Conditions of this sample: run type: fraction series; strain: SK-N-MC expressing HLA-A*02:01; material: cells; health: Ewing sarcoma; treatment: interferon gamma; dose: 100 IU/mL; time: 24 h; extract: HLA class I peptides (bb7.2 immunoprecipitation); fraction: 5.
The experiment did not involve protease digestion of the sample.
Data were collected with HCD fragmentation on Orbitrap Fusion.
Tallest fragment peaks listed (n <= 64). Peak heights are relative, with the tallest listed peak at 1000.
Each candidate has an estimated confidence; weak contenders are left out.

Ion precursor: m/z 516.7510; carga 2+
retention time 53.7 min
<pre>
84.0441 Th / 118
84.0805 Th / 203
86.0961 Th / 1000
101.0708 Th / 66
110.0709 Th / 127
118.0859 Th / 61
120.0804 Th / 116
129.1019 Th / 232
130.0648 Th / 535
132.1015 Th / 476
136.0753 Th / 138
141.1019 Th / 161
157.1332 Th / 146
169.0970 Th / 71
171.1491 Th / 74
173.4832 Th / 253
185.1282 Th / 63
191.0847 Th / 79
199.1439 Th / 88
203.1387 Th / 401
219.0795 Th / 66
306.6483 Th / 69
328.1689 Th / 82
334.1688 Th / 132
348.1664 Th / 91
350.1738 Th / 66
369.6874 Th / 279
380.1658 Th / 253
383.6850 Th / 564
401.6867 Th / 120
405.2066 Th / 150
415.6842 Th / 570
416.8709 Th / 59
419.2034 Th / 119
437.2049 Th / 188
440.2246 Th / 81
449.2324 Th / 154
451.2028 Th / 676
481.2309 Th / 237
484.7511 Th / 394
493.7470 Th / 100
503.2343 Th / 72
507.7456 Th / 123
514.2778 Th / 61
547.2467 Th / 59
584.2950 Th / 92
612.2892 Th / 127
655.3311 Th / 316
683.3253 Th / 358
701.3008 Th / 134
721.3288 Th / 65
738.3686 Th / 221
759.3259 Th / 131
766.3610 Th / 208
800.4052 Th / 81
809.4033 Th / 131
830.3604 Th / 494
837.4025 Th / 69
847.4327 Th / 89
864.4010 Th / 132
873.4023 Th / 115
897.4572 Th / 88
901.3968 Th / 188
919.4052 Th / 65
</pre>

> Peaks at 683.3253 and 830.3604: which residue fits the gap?
For a gap of 147.0351, the match is methionine (M) with oxidation, with residue mass 147.0354.

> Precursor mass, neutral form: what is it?
Evaluating 2 × (m/z − 1.00728) gives 1031.487 Da.

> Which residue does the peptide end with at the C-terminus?
It is leucine or isoleucine (L/I).

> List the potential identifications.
{"APDRGWM[Oxidation]AL": "99%"}

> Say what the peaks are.
imm(L/I) at 86.0961, y1 at 132.1015, a2 at 141.1019, b2 at 169.0970, y2-H2O at 185.1282, M[Oxidation]A-CO internal at 191.0847, y2 at 203.1387, M[Oxidation]A internal at 219.0795, y3 at 350.1738, b7^2 at 415.6842, b4 at 440.2246, y8-CH4SO^2 at 449.2324, b8^2 at 451.2028, y8^2 at 481.2309, precursor-CH4SO^2 at 484.7511, precursor-H2O^2 at 507.7456, RGWM[Oxidation] internal at 547.2467, PDRGW internal at 612.2892, a6 at 655.3311, b6 at 683.3253, PDRGWM[Oxidation] internal at 759.3259, b7-CH4SO at 766.3610, y7-CH4SO at 800.4052, b7 at 830.3604, b8-CH4SO at 837.4025, y7 at 864.4010, a8 at 873.4023, y8-CH4SO at 897.4572, b8 at 901.3968

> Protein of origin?
GPI-anchor transamidase component GPAA1 (GPAA1, O43292), residues 490 to 498.

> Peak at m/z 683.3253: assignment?
The ion b6 accounts for m/z 683.3253: the first 6 residues (APDRGW), charge 1+.

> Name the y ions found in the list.
y1, y2, y3, y7 and y8.

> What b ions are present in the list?
b2, b4, b6, b7 and b8.